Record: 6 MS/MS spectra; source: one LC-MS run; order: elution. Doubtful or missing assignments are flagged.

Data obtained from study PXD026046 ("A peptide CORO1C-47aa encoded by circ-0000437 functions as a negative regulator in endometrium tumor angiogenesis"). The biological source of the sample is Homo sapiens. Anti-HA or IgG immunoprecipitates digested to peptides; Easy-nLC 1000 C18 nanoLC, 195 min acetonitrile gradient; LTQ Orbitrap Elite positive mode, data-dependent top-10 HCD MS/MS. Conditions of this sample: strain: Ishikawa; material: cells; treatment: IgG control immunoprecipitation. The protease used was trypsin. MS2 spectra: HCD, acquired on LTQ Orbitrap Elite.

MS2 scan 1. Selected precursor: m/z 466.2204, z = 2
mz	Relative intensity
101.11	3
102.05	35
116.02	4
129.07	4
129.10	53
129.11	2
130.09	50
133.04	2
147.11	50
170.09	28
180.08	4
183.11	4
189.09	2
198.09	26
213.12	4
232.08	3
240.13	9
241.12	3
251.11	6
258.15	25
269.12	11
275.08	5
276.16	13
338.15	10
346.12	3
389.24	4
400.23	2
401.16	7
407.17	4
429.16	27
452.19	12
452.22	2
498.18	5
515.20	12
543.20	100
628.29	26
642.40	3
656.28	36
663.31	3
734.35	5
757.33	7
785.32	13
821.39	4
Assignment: QS[Dehydrated]AC[Carbamidomethyl]NLEK
P(correct): 85%
Other candidates: none of these (confidence 15%)
Mass error: +3.6 ppm
Protein match: Myosin-9 (MYH9, P35579)
Taxon: Homo sapiens
Precursor neutral mass: 930.426 Da
Residues whose order the peaks leave open: Q1-S2
Labelled peaks:
  147.11 y1
  276.16 y2
  389.24 y3
  663.31 y5
  734.35 y6
  198.09 b2
  269.12 b3
  429.16 b4
  543.20 b5
  656.28 b6
  785.32 b7
  129.10 y1-H2O
  130.09 y1-NH3
  258.15 y2-H2O
  180.08 b2-H2O
  251.11 b3-H2O
  170.09 a2
  401.16 a4
  515.20 a5
  628.29 a6
  757.33 a7
  232.08 int. AC[Carbamidomethyl]
  275.08 int. C[Carbamidomethyl]N
  346.12 int. AC[Carbamidomethyl]N
  101.11 imm K
  102.05 imm E
  133.04 imm C(cam)

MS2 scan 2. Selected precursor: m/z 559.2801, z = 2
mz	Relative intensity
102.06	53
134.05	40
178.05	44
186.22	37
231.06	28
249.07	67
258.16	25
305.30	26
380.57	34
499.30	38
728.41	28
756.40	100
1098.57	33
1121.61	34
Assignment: TRLQQELDD
P(correct): 99%
Other candidates: none found
Mass error: +4.1 ppm
Protein match: Myosin-9 (MYH9, P35579)
Taxon: Homo sapiens
Precursor neutral mass: 1116.546 Da
Residues whose order the peaks leave open: T1-R2, L3-Q4, Q5-E6
Labelled peaks:
  134.05 y1
  249.07 y2
  258.16 b2
  499.30 b4
  756.40 b6
  231.06 y2-H2O
  728.41 a6
  102.06 imm E

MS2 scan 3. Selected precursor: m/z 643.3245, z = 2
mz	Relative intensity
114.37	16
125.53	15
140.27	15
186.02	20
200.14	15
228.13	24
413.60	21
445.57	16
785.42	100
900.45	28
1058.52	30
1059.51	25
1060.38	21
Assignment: LNGTDPE[Carbamidomethyl]DVIR
P(correct): 20%
Other candidates: LNGTDPED[Carbamidomethyl]VIR (confidence 15%); none of these (confidence 65%)
Precursor neutral mass: 1284.634 Da
Labelled peaks for the first candidate:
  785.42 y6
  900.45 y7
  1058.52 y9
  228.13 b2
  200.14 a2

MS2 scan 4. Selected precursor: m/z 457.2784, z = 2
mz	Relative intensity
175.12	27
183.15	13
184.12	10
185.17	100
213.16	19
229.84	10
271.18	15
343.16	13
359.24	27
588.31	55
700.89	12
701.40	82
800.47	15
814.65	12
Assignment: LVLD[Carbamidomethyl]QLR
P(correct): 70%
Other candidates: none of these (confidence 30%)
Precursor neutral mass: 912.542 Da
Labelled peaks:
  175.12 y1
  588.31 y4
  701.40 y5
  800.47 y6
  213.16 b2
  271.18 y2-NH3
  185.17 a2

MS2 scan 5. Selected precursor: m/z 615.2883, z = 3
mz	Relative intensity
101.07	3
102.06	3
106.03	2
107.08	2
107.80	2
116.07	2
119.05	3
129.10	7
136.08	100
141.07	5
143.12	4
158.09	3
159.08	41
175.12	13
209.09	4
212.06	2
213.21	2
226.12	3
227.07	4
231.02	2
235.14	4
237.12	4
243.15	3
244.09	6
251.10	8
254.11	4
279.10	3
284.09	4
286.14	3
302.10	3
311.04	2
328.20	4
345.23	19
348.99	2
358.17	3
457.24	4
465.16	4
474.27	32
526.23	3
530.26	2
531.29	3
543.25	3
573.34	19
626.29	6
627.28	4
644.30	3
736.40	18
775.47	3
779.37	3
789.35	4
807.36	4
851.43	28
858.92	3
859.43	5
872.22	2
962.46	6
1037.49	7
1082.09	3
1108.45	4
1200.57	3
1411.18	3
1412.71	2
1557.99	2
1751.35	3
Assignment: NKDQGTYE[Carbamidomethyl]DYVEGLR
P(correct): 75%
Other candidates: none of these (confidence 25%)
Precursor neutral mass: 1842.843 Da
Labelled peaks:
  175.12 y1
  345.23 y3
  474.27 y4
  573.34 y5
  736.40 y6
  851.43 y7
  1037.49 y8
  1200.57 y9
  243.15 b2
  358.17 b3
  543.25 b5
  644.30 b6
  807.36 b7
  1108.45 b9
  158.09 y1-NH3
  328.20 y3-NH3
  457.24 y4-NH3
  226.12 b2-NH3
  526.23 b5-NH3
  626.29 b6-H2O
  627.28 b6-NH3
  789.35 b7-H2O
  779.37 a7
  141.07 int. GT-H2O
  159.08 int. GT
  244.09 int. DQ
  251.10 int. DY-CO
  279.10 int. DY
  284.09 int. E[Carbamidomethyl]D-H2O
  286.14 int. VEG
  302.10 int. E[Carbamidomethyl]D
  465.16 int. YE[Carbamidomethyl]D
  101.07 imm Q
  102.06 imm E
  136.08 imm Y

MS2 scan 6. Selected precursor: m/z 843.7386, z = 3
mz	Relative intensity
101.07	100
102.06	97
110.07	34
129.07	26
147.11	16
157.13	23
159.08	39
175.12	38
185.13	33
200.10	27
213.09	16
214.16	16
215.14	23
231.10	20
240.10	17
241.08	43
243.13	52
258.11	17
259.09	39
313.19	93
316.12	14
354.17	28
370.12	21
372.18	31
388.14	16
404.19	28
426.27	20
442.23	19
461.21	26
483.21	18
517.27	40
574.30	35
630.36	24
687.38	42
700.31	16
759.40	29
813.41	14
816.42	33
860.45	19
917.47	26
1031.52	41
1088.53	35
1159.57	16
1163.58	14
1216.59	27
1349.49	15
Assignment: IAQLEEELEEEQGNTE[Carbamidomethyl]LINDR
P(correct): 35%
Other candidates: IAQLEEELEEEQGNTELIND[Carbamidomethyl]R (confidence 20%); IAQLEEELEEE[Carbamidomethyl]QGNTELINDR (confidence 5%); IAQLEEELE[Carbamidomethyl]EEQGNTELINDR (confidence 5%); none of these (confidence 35%)
Precursor neutral mass: 2528.194 Da
Labelled peaks for the first candidate:
  175.12 y1
  404.19 y3
  517.27 y4
  630.36 y5
  816.42 y6
  917.47 y7
  1031.52 y8
  1088.53 y9
  1216.59 y10
  185.13 b2
  313.19 b3
  426.27 b4
  813.41 b7
  157.13 a2
  354.17 int. LEE-H2O
  370.12 int. EEE-H2O
  372.18 int. LEE
  388.14 int. EEE
  442.23 int. AQLE
  101.07 imm Q
  102.06 imm E